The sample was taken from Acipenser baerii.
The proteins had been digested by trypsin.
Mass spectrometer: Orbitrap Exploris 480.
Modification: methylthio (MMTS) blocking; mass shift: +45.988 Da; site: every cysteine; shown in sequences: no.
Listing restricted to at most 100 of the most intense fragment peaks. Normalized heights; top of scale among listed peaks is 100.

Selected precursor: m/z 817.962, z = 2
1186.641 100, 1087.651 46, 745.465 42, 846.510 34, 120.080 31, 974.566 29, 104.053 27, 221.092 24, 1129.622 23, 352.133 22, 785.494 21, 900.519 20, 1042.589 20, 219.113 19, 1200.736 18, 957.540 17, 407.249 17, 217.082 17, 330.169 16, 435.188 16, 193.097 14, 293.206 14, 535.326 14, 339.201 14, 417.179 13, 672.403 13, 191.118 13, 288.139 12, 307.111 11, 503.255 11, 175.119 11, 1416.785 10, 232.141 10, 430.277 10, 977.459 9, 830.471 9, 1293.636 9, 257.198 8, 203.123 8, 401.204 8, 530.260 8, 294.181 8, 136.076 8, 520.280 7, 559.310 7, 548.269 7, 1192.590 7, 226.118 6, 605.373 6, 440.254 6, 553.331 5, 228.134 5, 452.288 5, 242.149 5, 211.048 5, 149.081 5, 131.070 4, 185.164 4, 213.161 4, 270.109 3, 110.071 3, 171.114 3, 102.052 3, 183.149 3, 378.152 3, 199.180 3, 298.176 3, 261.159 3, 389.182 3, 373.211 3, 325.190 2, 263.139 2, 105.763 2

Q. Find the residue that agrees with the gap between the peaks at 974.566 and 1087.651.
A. Spacing 113.085 -> leucine or isoleucine (L/I), residue mass 113.084.

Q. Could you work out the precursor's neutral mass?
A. It is 1633.909 Da, since (m/z − 1.00728) × 2 gives that value.

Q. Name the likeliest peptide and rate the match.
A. FASEILQTPIQLFK (confidence 99%)

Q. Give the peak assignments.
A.
  120.080 imm(F)
  191.118 a_2
  219.113 b_2
  294.181 y_2
  330.169 SEI internal
  339.201 PIQ internal
  401.204 ASEI internal
  417.179 b_4-H2O
  435.188 b_4
  440.254 LQTP internal
  452.288 PIQL internal
  520.280 a_5
  530.260 b_5-H2O
  535.326 y_4
  548.269 b_5
  745.465 y_6
  846.510 y_7
  957.540 y_8-NH3
  974.566 y_8
  1087.651 y_9
  1200.736 y_10

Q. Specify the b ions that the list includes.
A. b2, b4 and b5.

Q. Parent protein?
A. Vitellogenin (EOD39_13742, A0A662YPA3, Acipenser ruthenus), residues 247 to 260 (other genes whose proteins hold it: 3).

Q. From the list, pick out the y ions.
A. y2, y4, y6, y7, y8, y9 and y10.